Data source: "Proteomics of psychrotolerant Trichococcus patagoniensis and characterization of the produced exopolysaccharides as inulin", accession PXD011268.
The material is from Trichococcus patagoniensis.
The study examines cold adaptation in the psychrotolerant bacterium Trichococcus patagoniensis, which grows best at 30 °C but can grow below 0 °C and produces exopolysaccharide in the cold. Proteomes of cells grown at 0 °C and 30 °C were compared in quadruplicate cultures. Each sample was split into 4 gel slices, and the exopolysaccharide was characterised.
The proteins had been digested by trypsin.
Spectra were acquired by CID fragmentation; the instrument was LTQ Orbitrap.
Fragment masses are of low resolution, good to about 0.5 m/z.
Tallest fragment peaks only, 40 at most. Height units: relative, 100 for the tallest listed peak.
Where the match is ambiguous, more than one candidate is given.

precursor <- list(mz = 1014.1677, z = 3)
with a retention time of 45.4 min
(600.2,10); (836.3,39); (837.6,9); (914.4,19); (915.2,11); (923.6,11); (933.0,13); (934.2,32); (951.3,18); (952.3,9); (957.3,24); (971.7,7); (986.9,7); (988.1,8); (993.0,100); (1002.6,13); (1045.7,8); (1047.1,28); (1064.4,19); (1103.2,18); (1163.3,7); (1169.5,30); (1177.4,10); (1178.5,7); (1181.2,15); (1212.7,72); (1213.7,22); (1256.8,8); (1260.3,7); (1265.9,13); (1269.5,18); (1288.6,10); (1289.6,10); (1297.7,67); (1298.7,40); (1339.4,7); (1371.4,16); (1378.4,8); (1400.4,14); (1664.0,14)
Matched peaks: y7 (836.3); y8 +D (951.3); y9 +L (1064.4); y10 +I (1177.4); y18++ (1047.1); y20++ +ED (1169.5); y21++ +S (1212.7); y22++ +L (1269.5); y23++ +G (1297.7); y24++ +F (1371.4); y24+++ (914.4); y26+++ +AG (957.3); b20++ (1045.7); b21++ +D (1103.2); y23-H2O++ (1288.6); b7-NH3 (600.2); y8 isotope (952.3)
Hits:
  GNAGFGLSEDETEKEVSLILDGEEVKM[Oxidation]K	90%
Formula: C129H210N32O50S | Intensity explained: 52% | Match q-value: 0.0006 | Source protein: Aconitate hydratase (C8U37_101223, A0A2T5IRD3) | Protein positions: 404-431 | Taxon: Trichococcus patagoniensis | Residues whose order the peaks leave open: G1-N2, A3-G4, E9-D10, E11-L18, G22-K28